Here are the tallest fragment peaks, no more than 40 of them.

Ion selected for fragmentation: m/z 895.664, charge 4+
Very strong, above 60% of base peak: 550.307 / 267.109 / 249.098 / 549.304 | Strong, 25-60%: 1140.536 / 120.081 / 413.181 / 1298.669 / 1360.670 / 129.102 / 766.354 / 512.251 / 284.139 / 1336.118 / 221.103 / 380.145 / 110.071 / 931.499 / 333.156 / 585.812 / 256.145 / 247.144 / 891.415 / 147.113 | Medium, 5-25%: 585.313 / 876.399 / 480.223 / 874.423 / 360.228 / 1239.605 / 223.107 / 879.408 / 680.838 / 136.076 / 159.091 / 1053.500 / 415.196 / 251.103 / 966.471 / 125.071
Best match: EHPWEVMPDLYFYRDPEEIEKEEQ[Deamidated]AAAEK
Confidence: 45%
Lower-ranked matches: EHPWEVMPDLYFYRDPEEIEKEEQAAAEK isolated at M+1 (5%)
Deamidation and a 13C precursor both add about 1 Da.
Observed mass: 3578.627 Da
Peak labels, assuming the first:
- 110.071: immonium H
- 120.081: immonium F
- 129.102: y1-H2O
- 136.076: immonium Y
- 147.113: y1
- 159.091: immonium W
- 249.098: b2-H2O
- 267.109: b2
- 413.181: internal PWE
- 415.196: internal WEV
- 512.251: internal PWEV
- 876.399: y8
- 891.415: parent-NH3⁴⁺
- 1336.118: y22²⁺

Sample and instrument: Sample: Mus musculus. Peptides were produced with trypsin as the protease. Fragmentation was carried out by HCD, with Orbitrap Exploris 480 as the instrument.